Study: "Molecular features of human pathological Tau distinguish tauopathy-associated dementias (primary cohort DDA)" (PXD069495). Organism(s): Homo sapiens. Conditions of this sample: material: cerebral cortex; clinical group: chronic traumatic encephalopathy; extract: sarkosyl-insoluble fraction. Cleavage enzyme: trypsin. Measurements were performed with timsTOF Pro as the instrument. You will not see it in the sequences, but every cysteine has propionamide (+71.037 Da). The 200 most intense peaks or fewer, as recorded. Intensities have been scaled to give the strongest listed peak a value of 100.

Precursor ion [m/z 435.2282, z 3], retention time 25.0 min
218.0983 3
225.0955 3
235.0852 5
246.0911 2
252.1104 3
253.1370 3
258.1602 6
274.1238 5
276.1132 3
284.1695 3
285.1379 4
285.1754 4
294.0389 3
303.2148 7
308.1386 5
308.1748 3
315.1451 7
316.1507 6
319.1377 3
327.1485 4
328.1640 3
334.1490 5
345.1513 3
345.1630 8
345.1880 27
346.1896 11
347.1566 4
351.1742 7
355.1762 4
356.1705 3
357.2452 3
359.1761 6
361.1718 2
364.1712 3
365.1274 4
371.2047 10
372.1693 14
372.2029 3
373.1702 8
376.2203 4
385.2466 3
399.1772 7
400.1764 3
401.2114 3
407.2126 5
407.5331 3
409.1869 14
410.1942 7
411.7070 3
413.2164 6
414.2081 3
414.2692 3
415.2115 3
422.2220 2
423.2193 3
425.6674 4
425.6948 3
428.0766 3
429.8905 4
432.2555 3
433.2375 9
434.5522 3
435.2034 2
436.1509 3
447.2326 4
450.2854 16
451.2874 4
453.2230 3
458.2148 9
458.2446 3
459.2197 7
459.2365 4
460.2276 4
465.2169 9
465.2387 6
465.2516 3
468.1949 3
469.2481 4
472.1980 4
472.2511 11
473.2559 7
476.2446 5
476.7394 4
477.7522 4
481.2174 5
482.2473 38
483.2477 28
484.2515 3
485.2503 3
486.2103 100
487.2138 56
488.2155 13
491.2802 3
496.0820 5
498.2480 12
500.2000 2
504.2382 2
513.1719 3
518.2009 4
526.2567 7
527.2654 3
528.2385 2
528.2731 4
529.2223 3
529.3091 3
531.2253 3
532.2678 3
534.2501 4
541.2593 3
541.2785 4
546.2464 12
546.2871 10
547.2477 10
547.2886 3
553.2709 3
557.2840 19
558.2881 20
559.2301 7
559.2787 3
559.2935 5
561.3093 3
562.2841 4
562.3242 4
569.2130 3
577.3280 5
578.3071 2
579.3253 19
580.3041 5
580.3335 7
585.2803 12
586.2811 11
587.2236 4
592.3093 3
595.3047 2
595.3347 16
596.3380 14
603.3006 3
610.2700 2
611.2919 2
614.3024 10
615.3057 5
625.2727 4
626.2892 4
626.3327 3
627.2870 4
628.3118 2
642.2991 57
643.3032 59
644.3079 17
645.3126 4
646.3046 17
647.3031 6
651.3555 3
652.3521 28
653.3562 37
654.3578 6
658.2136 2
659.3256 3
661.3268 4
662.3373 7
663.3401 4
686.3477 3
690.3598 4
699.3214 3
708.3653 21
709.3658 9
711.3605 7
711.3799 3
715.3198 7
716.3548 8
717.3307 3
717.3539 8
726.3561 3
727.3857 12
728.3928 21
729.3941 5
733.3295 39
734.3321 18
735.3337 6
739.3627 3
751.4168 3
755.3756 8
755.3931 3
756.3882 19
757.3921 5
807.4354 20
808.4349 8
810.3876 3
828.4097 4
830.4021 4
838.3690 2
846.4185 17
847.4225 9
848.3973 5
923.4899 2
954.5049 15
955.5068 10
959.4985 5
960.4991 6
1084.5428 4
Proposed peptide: VCALLSCTSHK - 0.90
Elemental formula: C54H94N16O17S2
Theoretical neutral mass: 1302.6424 Da
Precursor mass error: +15.6 ppm
Backbone bonds with an ion: 8 of 10
Order not shown by the fragments: V1-C2, H10-K11
Assignments:
284.1695,y2
371.2047,y3
472.2511,y4
646.3046,y5
733.3295,y6
846.4185,y7
959.4985,y8
274.1238,b2
345.1630,b3
458.2446,b4
315.1451,y5-NH3^2+
715.3198,y6-H2O
828.4097,y7-H2O
327.1485,b3-H2O
473.2559,y4 isotope
647.3031,y5 isotope
734.3321,y6 isotope
735.3337,y6 2nd isotope
847.4225,y7 isotope
960.4991,y8 isotope